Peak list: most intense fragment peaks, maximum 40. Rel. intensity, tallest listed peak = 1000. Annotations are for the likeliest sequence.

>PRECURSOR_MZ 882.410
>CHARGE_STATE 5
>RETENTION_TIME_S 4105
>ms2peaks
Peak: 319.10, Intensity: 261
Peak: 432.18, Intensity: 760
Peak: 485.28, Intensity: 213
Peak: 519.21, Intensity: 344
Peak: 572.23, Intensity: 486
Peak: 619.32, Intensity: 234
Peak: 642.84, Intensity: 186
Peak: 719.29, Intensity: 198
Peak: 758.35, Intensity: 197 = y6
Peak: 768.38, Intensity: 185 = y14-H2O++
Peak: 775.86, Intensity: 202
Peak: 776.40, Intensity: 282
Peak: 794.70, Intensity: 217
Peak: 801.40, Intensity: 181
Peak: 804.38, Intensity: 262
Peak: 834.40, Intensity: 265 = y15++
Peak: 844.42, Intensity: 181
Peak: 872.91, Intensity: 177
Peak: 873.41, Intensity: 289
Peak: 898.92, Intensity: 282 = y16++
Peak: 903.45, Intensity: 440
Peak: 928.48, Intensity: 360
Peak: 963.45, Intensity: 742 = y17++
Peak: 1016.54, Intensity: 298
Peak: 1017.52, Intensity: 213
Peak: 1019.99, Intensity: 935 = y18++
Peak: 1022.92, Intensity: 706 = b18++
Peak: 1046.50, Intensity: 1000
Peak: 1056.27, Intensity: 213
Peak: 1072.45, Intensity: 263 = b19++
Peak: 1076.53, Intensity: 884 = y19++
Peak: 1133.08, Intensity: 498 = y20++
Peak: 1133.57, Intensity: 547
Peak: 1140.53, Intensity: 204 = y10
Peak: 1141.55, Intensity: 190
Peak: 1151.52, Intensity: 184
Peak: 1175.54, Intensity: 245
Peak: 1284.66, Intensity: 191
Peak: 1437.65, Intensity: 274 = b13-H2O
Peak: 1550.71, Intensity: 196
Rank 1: LSSQFENSVYKGDDDDEDVIILEENSTPKPAVDHDIDMK (60%)
Measured neutral mass: 4407.014 Da

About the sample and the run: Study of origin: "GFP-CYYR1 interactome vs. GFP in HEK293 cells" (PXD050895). Taxonomy: Homo sapiens. The sample: strain: HEK293; material: cell lysate; extract: GFP-Trap affinity pull-down. The digesting enzyme was trypsin. Data were collected with HCD fragmentation on Q Exactive HF-X.